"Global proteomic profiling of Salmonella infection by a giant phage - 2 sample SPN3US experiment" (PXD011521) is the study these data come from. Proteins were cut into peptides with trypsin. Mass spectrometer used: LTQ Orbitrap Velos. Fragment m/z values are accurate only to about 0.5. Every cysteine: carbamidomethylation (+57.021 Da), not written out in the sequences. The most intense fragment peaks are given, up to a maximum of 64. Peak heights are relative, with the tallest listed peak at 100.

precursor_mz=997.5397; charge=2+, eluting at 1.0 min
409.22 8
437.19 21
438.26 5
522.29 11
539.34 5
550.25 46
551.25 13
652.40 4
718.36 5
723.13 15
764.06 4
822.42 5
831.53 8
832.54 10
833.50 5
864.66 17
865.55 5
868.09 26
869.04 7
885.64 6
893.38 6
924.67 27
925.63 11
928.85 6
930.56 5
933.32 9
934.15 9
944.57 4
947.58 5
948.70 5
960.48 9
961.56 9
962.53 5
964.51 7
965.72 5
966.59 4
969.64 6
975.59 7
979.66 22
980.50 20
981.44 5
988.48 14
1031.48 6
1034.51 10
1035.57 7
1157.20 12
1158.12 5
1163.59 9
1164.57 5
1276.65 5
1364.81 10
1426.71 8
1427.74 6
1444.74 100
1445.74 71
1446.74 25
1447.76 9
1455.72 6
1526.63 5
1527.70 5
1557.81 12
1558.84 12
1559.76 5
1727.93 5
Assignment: HEGIIPALESSHALAHALK
Probability correct: 99%
PTMs: none
Theoretical neutral mass: 1993.0745 Da
Matched intensity: 67%
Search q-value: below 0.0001
Neutral mass: 1993.065 Da
Identified fragments: 1444.74 -> y14, 1445.74 -> y14 13C, 550.25 -> b5, 924.67 -> b18^2+, 868.09 -> b17^2+, 437.19 -> b4, 864.66 -> y17^2+, 723.13 -> y14^2+, 988.48 -> p-18^2+, 551.25 -> b5 13C, 1557.81 -> y15, 1558.84 -> y15 13C, 522.29 -> a5 or y5-17, 832.54 -> b16^2+, 1034.51 -> y10, 1163.59 -> y11, 960.48 -> b9, 409.22 -> a4, 1426.71 -> y14-18, 831.53 -> b8, 1035.57 -> y10 13C, 1455.72 -> b14, 1276.65 -> y12, 1526.63 -> b15, 438.26 -> b4 13C, 1164.57 -> y11 13C, 1527.70 -> b15 13C, 947.58 -> y9, 539.34 -> y5, 930.56 -> y9-17, 718.36 -> b7, 1727.93 -> y17, 652.40 -> y6